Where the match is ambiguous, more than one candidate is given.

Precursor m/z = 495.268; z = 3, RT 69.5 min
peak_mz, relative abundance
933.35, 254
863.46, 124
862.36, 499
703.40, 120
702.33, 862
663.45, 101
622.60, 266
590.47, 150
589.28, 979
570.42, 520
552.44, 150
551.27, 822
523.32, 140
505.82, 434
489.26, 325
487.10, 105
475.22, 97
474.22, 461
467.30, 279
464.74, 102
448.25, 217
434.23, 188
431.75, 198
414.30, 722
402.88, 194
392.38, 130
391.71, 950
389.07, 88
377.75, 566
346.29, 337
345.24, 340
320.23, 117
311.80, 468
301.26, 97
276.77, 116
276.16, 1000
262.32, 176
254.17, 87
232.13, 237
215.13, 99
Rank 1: (+229.16)-AIHAC(+57.02)LDEIGR
How sure: 0.99
Mods: a TMT 6/10/11-plex tag on the N-terminus and carbamidomethylation on C5
Chemical formula: C60[13C]4H107N18[15N]O19S
Calculated monoisotopic mass: 1482.7816 Da
Matched intensity: 80%
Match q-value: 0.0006
Source protein: V-type proton ATPase subunit a (PAPYR_10425, A0ABQ8U8U1)
Protein positions: 29-39
Peptide ends: one end was not made by the enzyme
Residues the ladder does not order: G10-R11
Ion assignments: 232.13 = y2, 345.24 = y3, 474.22 = y4, 589.28 = y5, 702.33 = y6, 862.36 = y7, 431.75 = y7^2, 933.35 = y8, 467.30 = y8^2, 301.26 = b1, 414.30 = b2, 551.27 = b3, 276.16 = b3^2, 311.80 = b4^2, 391.71 = b5^2, 448.25 = b6^2, 505.82 = b7^2, 570.42 = b8^2, 215.13 = y2-NH3, 523.32 = a3, 489.26 = precursor-H2O^3, 475.22 = y4+i, 552.44 = b3+i, 590.47 = y5+i, 703.40 = y6+i, 863.46 = y7+i

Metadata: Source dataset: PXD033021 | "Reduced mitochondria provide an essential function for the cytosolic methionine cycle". The sample was sourced from Paratrimastix pyriformis. The study maps the subcellular proteome of the free-living anaerobic flagellate Paratrimastix pyriformis, which has reduced mitochondria, using LOPIT. Differential centrifugation fractions were TMT-labelled, pooled into one multiplex and split into high-pH reversed-phase fractions, to assign proteins to organelles including those of one-carbon folate metabolism. Recorded for this sample: material: cells; tmt channels: differential centrifugation subcellular fractions (LOPIT). The peptides come from proteins digested with trypsin. Note that the data were acquired on Orbitrap Fusion with CID fragmentation. Low-resolution MS/MS; allow 0.5 m/z on fragment masses.